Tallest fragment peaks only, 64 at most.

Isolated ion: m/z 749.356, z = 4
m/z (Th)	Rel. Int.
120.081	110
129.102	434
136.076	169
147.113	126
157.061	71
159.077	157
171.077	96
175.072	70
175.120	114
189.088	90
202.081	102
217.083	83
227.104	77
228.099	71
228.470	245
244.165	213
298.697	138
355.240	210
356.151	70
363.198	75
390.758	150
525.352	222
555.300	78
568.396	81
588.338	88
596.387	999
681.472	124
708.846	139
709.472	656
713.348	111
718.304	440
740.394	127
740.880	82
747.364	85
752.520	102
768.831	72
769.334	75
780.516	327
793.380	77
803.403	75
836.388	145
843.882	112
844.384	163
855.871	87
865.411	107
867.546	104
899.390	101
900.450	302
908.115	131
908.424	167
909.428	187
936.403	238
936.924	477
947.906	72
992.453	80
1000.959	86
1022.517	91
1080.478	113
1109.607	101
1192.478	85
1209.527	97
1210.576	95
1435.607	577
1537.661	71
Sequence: RLAALALASSENSSSTPEECEEMSEKPK
Estimated probability: 99%
Calculated monoisotopic mass: 2993.3958 Da
Backbone bonds with an ion: 14 of 27
Protein: Nucleolar protein 56 (NOP56, O00567)
Protein positions: 453-480
Organism: Homo sapiens
Neutral mass: 2993.395 Da
Fragment ions: b6 = 596.387 | b7 = 709.472 | y12 = 1435.607 | y12(2+) = 718.304 | y1-18 = 129.102 | b8 = 780.516 | b5 = 525.352 | y2 = 244.165 | b7(2+) = 355.240 | int AS = 159.077 | b8(2+) = 390.758 | b6(2+) = 298.697 | y1 = 147.113 | y9 = 1080.478 | b9 = 867.546 | a8 = 752.520 | int NS = 202.081 | y16(2+) = 899.390 | y10 = 1209.527 | int ST-18 = 171.077 | int ST = 189.088 | y5 = 588.338 | y15(2+) = 855.871 | b20-17(2+) = 1000.959 | y10-17 = 1192.478 | int SE = 217.083 | a6 = 568.396 | int PE = 227.104 | y13(2+) iso1 = 769.334 | y17-17(2+) = 947.906 | y13(2+) = 768.831 | int SS-18 = 157.061 | int SS = 175.072

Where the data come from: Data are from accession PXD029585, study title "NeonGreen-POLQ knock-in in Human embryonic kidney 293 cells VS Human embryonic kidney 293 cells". The sample material stems from Homo sapiens. Pull-down of endogenously NeonGreen-tagged DNA polymerase theta (Polθ) from nuclear extracts of HEK-293T knock-in cells to identify its binding partners, compared with the same beads incubated in extracts of untagged parental HEK cells. The study addresses how Polθ repairs DNA double-strand breaks in mitosis and interacts with homologous recombination proteins; three independent experiments were analysed. Conditions of this sample: strain: HEK-293T; material: nuclear extract; extract: mNeonGreen-Trap immunoprecipitation. Digestion of the proteins employed trypsin. Mass spectrometer: Orbitrap Exploris 480. Fragmentation method: HCD.